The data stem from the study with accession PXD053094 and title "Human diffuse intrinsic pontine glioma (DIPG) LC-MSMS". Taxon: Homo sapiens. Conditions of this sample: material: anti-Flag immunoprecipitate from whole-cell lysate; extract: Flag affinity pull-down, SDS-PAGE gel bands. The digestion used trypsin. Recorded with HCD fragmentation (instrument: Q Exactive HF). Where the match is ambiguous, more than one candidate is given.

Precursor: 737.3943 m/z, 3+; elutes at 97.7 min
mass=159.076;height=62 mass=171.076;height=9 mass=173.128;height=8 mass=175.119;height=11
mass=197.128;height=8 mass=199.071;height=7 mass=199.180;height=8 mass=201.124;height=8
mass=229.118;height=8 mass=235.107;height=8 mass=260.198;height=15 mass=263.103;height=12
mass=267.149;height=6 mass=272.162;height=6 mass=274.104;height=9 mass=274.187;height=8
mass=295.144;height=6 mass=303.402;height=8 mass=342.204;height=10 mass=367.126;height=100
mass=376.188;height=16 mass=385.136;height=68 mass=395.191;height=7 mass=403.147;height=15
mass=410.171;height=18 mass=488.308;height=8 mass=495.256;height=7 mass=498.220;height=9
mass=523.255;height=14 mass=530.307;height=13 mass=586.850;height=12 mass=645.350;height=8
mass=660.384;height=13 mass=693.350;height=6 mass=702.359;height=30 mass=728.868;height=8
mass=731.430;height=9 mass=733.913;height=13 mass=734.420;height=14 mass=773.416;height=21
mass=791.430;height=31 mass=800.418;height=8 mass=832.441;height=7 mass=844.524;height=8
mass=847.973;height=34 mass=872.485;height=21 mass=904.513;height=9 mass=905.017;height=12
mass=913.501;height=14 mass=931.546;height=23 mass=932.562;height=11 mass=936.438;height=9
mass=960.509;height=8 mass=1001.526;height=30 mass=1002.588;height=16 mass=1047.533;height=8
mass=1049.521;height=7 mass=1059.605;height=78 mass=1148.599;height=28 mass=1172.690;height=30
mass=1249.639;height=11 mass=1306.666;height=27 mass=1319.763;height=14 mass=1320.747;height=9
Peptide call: [+57.0215]-ESEIIDFFLGASLKDEVLK (70%)
Measured neutral mass: 2209.161 Da
Assignments:
mass=159.076;height=62 [a(1)] mass=171.076;height=9 [n/a] mass=173.128;height=8 [internal SL-CO] mass=175.119;height=11 [n/a]
mass=197.128;height=8 [n/a] mass=199.071;height=7 [n/a] mass=199.180;height=8 [n/a] mass=201.124;height=8 [internal SL]
mass=229.118;height=8 [internal ID] mass=235.107;height=8 [internal DF-CO] mass=260.198;height=15 [y(2)] mass=263.103;height=12 [internal DF]
mass=267.149;height=6 [internal FF-CO] mass=272.162;height=6 [internal ASL] mass=274.104;height=9 [b(2)] mass=274.187;height=8 [n/a]
mass=295.144;height=6 [internal FF] mass=303.402;height=8 [n/a] mass=342.204;height=10 [internal IID] mass=367.126;height=100 [n/a]
mass=376.188;height=16 [internal IDF] mass=385.136;height=68 [b(3)-H2O] mass=395.191;height=7 [n/a] mass=403.147;height=15 [b(3)]
mass=410.171;height=18 [internal DFF] mass=488.308;height=8 [y(4)] mass=495.256;height=7 [n/a] mass=498.220;height=9 [b(4)-H2O]
mass=523.255;height=14 [internal IDFF] mass=530.307;height=13 [y(10)^2] mass=586.850;height=12 [y(11)^2] mass=645.350;height=8 [n/a]
mass=660.384;height=13 [y(12)^2] mass=693.350;height=6 [n/a] mass=702.359;height=30 [n/a] mass=728.868;height=8 [n/a]
mass=731.430;height=9 [y(6)] mass=733.913;height=13 [y(13)^2] mass=734.420;height=14 [y(13)^2+i] mass=773.416;height=21 [n/a]
mass=791.430;height=31 [y(14)^2] mass=800.418;height=8 [n/a] mass=832.441;height=7 [n/a] mass=844.524;height=8 [y(7)]
mass=847.973;height=34 [y(15)^2] mass=872.485;height=21 [n/a] mass=904.513;height=9 [y(16)^2] mass=905.017;height=12 [y(16)^2+i]
mass=913.501;height=14 [n/a] mass=931.546;height=23 [y(8)] mass=932.562;height=11 [n/a] mass=936.438;height=9 [n/a]
mass=960.509;height=8 [n/a] mass=1001.526;height=30 [n/a] mass=1002.588;height=16 [y(9)] mass=1047.533;height=8 [n/a]
mass=1049.521;height=7 [n/a] mass=1059.605;height=78 [y(10)] mass=1148.599;height=28 [n/a] mass=1172.690;height=30 [y(11)]
mass=1249.639;height=11 [n/a] mass=1306.666;height=27 [n/a] mass=1319.763;height=14 [y(12)] mass=1320.747;height=9 [n/a]